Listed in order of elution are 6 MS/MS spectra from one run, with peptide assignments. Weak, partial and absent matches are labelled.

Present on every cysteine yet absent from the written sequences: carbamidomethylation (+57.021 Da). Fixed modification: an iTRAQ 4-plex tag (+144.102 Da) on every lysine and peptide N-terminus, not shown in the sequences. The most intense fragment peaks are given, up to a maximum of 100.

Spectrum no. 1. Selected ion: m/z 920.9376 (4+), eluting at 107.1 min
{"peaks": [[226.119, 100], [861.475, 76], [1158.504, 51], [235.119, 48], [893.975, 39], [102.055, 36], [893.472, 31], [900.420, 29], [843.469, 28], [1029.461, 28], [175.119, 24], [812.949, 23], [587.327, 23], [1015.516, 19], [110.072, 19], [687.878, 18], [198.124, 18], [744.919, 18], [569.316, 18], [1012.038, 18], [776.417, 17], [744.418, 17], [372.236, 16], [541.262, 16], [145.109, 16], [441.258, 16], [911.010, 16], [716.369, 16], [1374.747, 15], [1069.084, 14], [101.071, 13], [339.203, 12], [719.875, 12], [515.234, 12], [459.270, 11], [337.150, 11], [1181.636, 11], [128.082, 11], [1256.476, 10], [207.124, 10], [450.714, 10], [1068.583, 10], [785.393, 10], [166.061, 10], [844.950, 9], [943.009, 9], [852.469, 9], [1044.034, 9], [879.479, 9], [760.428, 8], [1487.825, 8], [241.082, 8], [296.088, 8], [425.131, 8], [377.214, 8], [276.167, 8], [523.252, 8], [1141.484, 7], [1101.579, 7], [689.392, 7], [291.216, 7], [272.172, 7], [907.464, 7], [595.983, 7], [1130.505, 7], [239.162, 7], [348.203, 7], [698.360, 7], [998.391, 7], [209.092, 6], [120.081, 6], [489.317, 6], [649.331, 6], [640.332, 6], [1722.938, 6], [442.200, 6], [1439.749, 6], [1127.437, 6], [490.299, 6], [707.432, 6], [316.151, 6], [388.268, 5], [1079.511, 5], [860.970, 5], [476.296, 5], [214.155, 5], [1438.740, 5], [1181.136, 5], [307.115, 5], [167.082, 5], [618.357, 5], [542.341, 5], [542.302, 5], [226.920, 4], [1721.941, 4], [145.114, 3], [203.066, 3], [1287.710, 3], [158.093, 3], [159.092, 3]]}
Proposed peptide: LNSQES(+79.97)DEEPQISDVPHISKGDM(+15.99)AAQITTR
Confidence: 0.99
Fragment assignments: Q immonium at 101.071 | E immonium at 102.055 | H immonium at 110.072 | intact tag at 145.109 | y1-17 at 158.093 | y1 at 175.119 | y2 at 276.167 | internal ISD at 316.151 | internal PQI at 339.203 | internal PHI at 348.203 | b2 at 372.236 | y3 at 377.214 | b3-18 at 441.258 | b3 at 459.270 | y4 at 490.299 | internal PQISD at 541.262 | b4-18 at 569.316 | b4 at 587.327 | y15^3+ at 595.983 | y5 at 618.357 | internal PQISDV at 640.332 | y12-64^2+ at 687.878 | y6 at 689.392 | b5-18 at 698.360 | internal PHISK at 707.432 | b5 at 716.369 | y12^2+ at 719.875 | y13-64^2+ at 744.418 | y13-64^2+ isotope at 744.919 | y7 at 760.428 | y13^2+ at 776.417 | b6-98 at 785.393 | y14-64^2+ at 812.949 | y8-64 at 843.469 | y14^2+ at 844.950 | y15-64^2+ at 861.475 | y15^2+ at 893.472 | y15^2+ isotope at 893.975 | b7-98 at 900.420 | y8 at 907.464 | y16-64^2+ at 911.010 | y16^2+ at 943.009 | b7 at 998.391 | y18-64^2+ at 1012.038 | y10-64 at 1015.516 | b8-98 at 1029.461 | y18^2+ at 1044.034 | y10 at 1079.511 | b8 at 1127.437 | b9-98 at 1158.504 | b9 at 1256.476 | y11-64 at 1287.710 | y12-64 at 1374.747 | y12 at 1438.740 | y12 isotope at 1439.749 | y13-64 at 1487.825 | y15-64 at 1721.941 | y15-64 isotope at 1722.938

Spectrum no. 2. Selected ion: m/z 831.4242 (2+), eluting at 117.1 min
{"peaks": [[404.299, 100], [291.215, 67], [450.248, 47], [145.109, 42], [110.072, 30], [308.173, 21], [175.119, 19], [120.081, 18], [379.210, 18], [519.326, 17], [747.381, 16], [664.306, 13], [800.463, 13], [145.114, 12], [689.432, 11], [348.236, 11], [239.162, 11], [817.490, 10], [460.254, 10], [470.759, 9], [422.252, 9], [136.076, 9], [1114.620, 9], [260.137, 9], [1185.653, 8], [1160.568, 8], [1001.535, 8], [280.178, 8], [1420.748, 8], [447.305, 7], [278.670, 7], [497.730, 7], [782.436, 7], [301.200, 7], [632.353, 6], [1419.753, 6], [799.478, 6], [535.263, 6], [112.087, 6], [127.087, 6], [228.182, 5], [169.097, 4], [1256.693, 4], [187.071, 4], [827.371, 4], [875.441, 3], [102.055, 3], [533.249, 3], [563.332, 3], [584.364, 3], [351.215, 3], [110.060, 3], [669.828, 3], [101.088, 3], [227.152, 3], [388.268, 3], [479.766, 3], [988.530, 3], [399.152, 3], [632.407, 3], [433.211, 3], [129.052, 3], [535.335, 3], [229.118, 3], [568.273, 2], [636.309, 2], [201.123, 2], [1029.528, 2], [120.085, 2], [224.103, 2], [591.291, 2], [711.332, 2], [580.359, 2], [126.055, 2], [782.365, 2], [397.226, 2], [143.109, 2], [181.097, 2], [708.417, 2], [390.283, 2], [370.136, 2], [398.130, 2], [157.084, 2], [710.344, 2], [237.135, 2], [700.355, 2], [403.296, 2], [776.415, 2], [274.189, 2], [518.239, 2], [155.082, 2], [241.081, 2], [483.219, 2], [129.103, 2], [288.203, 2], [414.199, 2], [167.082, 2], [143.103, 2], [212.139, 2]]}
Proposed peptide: YAALS(+79.97)DQGLDIK
Confidence: 0.99
Fragment assignments: Y immonium at 136.076 | intact tag at 145.109 | internal LD-28 at 201.123 | internal LD at 229.118 | y1-17 at 274.189 | a1 at 280.178 | y1 at 291.215 | b1 at 308.173 | a2 at 351.215 | b2 at 379.210 | y2 at 404.299 | internal DQGL at 414.199 | a3 at 422.252 | b3 at 450.248 | y3 at 519.326 | a4 at 535.335 | b4 at 563.332 | b5-98 at 632.353 | y4 at 632.407 | y5 at 689.432 | b6-98 at 747.381 | p-98^2+ at 782.436 | y6-18 at 799.478 | y6-17 at 800.463 | y6 at 817.490 | b7-98 at 875.441 | y8-98 at 1001.535 | y9-98 at 1114.620 | b10-98 at 1160.568 | y10-98 at 1185.653 | y11-98 at 1256.693

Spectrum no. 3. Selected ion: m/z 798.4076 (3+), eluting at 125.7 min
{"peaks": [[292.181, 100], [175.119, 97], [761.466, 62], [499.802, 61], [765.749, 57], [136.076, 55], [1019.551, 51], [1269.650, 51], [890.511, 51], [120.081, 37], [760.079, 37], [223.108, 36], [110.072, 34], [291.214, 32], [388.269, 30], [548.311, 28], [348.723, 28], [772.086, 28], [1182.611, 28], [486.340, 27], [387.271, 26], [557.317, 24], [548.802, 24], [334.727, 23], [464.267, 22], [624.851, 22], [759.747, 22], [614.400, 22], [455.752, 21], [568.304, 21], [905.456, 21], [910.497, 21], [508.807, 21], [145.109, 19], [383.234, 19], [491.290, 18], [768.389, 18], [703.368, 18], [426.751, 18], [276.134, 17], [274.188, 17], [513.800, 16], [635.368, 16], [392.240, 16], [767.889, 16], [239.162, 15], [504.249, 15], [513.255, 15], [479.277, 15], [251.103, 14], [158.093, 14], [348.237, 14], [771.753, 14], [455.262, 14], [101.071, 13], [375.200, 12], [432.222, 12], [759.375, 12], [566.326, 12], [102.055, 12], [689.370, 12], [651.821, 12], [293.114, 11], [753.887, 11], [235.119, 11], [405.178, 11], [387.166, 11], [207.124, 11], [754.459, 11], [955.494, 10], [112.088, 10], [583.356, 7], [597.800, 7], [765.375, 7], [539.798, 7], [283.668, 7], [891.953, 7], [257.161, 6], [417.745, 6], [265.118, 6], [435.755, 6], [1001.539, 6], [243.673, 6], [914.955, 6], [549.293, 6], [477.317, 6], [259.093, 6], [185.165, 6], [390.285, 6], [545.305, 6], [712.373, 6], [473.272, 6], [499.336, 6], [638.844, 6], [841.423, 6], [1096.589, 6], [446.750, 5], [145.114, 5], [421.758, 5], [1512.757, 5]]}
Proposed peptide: RRGS(+79.97)ISSGVSYEEFQVLVR
Confidence: 0.98
Fragment assignments: Q immonium at 101.071 | E immonium at 102.055 | R-17 immonium at 112.088 | F immonium at 120.081 | Y immonium at 136.076 | intact tag at 145.109 | y1-17 at 158.093 | y1 at 175.119 | internal SY-28 at 223.108 | y4^2+ at 243.673 | internal SY at 251.103 | y2-17 at 257.161 | internal EE at 259.093 | internal YE-28 at 265.118 | y2 at 274.188 | internal FQ at 276.134 | b4-98^2+ at 292.181 | internal YE at 293.114 | b5-98^2+ at 348.723 | internal FQV at 375.200 | internal EFQ-18 at 387.166 | y3 at 387.271 | b6-98^2+ at 392.240 | internal EFQ at 405.178 | b6-18^2+ at 432.222 | b7-98^2+ at 435.755 | b8-98^2+ at 464.267 | y4 at 486.340 | b8-18^2+ at 504.249 | b8^2+ at 513.255 | b9-98^2+ at 513.800 | b10-98^2+ at 557.317 | b4-98 at 583.356 | y5 at 614.400 | b11-98^2+ at 638.844 | b12-98^2+ at 703.368 | y6 at 761.466 | p-98^3+ at 765.749 | b13-98^2+ at 767.889 | b13-98^2+ isotope at 768.389 | b14-98^2+ at 841.423 | y7 at 890.511 | b15-98^2+ at 905.456 | y8-18 at 1001.539 | y8 at 1019.551 | y9 at 1182.611 | y10 at 1269.650 | y13 at 1512.757

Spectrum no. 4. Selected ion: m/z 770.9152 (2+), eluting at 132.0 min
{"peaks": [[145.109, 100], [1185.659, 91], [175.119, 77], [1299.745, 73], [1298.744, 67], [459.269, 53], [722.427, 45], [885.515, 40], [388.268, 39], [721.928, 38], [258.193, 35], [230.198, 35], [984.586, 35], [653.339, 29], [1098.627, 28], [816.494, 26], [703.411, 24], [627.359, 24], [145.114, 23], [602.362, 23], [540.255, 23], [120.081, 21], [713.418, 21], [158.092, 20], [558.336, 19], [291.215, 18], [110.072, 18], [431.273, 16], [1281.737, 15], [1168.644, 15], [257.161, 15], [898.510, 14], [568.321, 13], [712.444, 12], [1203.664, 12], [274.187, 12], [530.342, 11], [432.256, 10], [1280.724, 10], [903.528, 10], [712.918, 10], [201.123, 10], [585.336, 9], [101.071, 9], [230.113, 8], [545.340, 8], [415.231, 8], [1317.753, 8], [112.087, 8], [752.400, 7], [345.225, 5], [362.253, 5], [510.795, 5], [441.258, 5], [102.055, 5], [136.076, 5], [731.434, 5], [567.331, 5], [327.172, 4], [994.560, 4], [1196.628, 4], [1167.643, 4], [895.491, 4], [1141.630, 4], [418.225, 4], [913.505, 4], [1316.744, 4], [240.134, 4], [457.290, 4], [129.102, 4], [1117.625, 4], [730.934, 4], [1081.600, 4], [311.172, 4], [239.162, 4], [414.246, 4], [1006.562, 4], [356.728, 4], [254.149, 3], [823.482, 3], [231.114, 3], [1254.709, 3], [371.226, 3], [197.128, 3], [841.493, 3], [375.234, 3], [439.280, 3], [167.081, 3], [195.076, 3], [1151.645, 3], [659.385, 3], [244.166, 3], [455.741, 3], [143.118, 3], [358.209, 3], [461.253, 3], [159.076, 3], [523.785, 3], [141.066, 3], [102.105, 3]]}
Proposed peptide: LSNVS(+79.97)LTGLGTVR
Confidence: 0.99
Fragment assignments: R-17 immonium at 112.087 | internal TG-18 at 141.066 | intact tag at 145.109 | y1-17 at 158.092 | internal TG at 159.076 | y1 at 175.119 | internal TV at 201.123 | a1 at 230.198 | y2-17 at 257.161 | b1 at 258.193 | y2 at 274.187 | b2 at 345.225 | y3-17 at 358.209 | internal LGTV at 371.226 | y3 at 375.234 | y4-18 at 414.246 | y4-17 at 415.231 | a3 at 431.273 | y4 at 432.256 | b3-18 at 441.258 | b3 at 459.269 | a4 at 530.342 | y5 at 545.340 | b4 at 558.336 | y6-17 at 585.336 | y6 at 602.362 | b5-98 at 627.359 | y7 at 703.411 | p-98^2+ at 721.928 | p-98^2+ isotope at 722.427 | y8 at 816.494 | b7-98 at 841.493 | y9-98 at 885.515 | b8-98 at 898.510 | y10-98 at 984.586 | y11-98 at 1098.627 | y12-98 at 1185.659

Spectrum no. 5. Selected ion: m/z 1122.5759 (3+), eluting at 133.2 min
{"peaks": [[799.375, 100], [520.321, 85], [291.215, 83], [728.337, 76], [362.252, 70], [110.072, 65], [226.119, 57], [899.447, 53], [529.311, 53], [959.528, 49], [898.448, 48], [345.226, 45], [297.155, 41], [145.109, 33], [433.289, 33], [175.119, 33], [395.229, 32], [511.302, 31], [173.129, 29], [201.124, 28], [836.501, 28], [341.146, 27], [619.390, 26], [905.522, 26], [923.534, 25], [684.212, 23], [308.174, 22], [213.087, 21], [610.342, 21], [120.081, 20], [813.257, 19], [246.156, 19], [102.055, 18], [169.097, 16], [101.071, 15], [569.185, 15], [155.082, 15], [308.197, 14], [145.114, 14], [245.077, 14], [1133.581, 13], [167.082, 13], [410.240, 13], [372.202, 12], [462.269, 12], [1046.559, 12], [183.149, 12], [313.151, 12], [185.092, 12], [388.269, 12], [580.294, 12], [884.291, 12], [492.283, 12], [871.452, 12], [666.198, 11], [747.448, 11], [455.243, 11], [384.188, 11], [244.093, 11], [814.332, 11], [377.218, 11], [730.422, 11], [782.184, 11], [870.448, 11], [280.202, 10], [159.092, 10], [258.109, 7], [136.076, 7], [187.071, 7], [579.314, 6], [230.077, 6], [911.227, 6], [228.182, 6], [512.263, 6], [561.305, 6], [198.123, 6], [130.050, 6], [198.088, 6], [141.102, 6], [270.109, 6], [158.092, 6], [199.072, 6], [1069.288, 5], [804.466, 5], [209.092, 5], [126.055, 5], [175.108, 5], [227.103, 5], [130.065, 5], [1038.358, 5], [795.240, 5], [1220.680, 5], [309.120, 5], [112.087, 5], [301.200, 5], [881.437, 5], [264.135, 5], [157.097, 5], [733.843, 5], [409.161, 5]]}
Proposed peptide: TVPSPPISPQALVEGENDEQSSPDQVSAAK
Confidence: 0.90
Fragment assignments: Q immonium at 101.071 | E immonium at 102.055 | intact tag at 145.109 | b1 at 246.156 | y1 at 291.215 | internal PQA at 297.155 | internal PPI at 308.197 | internal SPQ at 313.151 | internal PDQ at 341.146 | b2 at 345.226 | y2 at 362.252 | internal SPQA at 384.188 | internal SPPI at 395.229 | internal PQAL at 410.240 | y3 at 433.289 | internal PSPPI at 492.283 | b4-18 at 511.302 | y4 at 520.321 | b4 at 529.311 | internal PSPPIS at 579.314 | y5 at 619.390 | y6-17 at 730.422 | y6 at 747.448 | b7 at 836.501 | b8-18 at 905.522 | b8 at 923.534 | y8 at 959.528 | y9 at 1046.559

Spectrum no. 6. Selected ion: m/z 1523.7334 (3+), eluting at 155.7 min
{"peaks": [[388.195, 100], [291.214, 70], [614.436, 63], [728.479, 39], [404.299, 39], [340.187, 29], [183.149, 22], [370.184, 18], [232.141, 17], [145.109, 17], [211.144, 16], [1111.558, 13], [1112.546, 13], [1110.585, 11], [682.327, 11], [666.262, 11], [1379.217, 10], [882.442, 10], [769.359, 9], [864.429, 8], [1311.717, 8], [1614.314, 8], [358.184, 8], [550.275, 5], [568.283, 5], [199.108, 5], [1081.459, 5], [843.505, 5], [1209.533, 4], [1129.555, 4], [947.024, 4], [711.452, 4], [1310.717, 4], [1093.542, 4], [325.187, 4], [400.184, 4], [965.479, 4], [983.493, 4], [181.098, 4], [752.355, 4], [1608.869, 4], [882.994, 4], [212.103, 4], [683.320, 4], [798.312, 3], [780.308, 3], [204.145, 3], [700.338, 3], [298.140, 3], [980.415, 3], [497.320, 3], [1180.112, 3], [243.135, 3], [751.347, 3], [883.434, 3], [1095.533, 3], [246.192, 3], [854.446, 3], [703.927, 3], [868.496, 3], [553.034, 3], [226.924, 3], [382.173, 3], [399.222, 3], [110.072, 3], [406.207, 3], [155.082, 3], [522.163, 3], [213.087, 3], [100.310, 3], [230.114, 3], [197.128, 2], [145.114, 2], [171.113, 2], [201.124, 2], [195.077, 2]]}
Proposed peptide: SSS(+79.97)PTNSLTQPIEMPTLSSS(+79.97)PTEERPTVGPGQQDNPLLK
Confidence: 0.35
Lower-ranked matches: SSS(+79.97)PTNS(+79.97)LTQPIEMPTLSSSPTEERPTVGPGQQDNPLLK - 0.15; SSS(+79.97)PTNSLTQPIEMPTLS(+79.97)SSPTEERPTVGPGQQDNPLLK - 0.10; SSS(+79.97)PTNSLTQPIEMPTLSS(+79.97)SPTEERPTVGPGQQDNPLLK - 0.05
Fragment assignments, taking the likeliest candidate: intact tag at 145.109 | internal GP at 155.082 | internal PT-28 at 171.113 | internal PT-18 at 181.098 | internal PI-28 at 183.149 | internal PT at 199.108 | internal SL at 201.124 | a1 at 204.145 | internal PI at 211.144 | internal NP at 212.103 | internal TQ at 230.114 | b1 at 232.141 | internal IE at 243.135 | y1 at 291.214 | internal NPL at 325.187 | internal PIE at 340.187 | b3-98 at 388.195 | internal PTLS at 399.222 | internal PTNS at 400.184 | y2 at 404.299 | internal PIEMP at 568.283 | y4 at 614.436 | b5-18 at 666.262 | b6-98 at 700.338 | y5-17 at 711.452 | y5 at 728.479 | b6-18 at 780.308 | b6 at 798.312 | y6 at 843.505 | y16^2+ at 947.024 | b8-18 at 980.415 | b9-18 at 1081.459 | y19^2+ at 1110.585 | b10-98 at 1129.555 | b10-18 at 1209.533 | y11 at 1310.717

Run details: Sample origin: Mus musculus. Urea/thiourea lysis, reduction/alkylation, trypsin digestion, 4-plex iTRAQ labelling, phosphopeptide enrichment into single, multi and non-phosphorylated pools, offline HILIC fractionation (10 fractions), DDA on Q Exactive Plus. Experimental condition: material: primary astrocytes; extract: singly phosphorylated peptides; fraction: 2. enzyme=trypsin.